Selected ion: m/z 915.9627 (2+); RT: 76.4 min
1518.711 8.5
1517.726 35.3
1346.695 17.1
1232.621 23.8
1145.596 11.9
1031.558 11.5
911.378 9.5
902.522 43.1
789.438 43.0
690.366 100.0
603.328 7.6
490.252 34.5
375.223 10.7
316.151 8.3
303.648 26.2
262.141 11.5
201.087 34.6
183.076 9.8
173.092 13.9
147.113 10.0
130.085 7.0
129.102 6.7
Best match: EAIGNNSNELVSLDLDK
How sure: probable
Modifications: none; Monoisotopic mass: 1829.9007 Da; Error: +5.5 ppm; Explained intensity: 93%; Backbone bonds with an ion: 14 of 16; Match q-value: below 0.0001; Protein: Septation ring formation regulator EzrA (ezrA, Q8DTQ3); Order not fixed by the main ion series: E1-A2, G4-N5
Fragment annotation: y1 = 147.11, y2 = 262.14, y3 = 375.22, y4 = 490.25, y5 = 603.33, y6 = 690.37, y7 = 789.44, y8 = 902.52, y9 = 1031.56, y10 = 1145.60, y11 = 1232.62, y12 = 1346.70, y14 = 1517.73, b2 = 201.09, y1-H2O = 129.10, y1-NH3 = 130.09, b2-H2O = 183.08, b9-H2O = 911.38, a2 = 173.09, internal SLD = 316.15

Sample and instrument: The sample analysed here came from Streptococcus mutans serotype C. Recorded for this sample: material: cytoplasmic membrane; medium: Terleckyj defined medium; genotype: srtA deletion. Enzyme used for proteolysis: trypsin. Analysis was carried out on Q Exactive HF.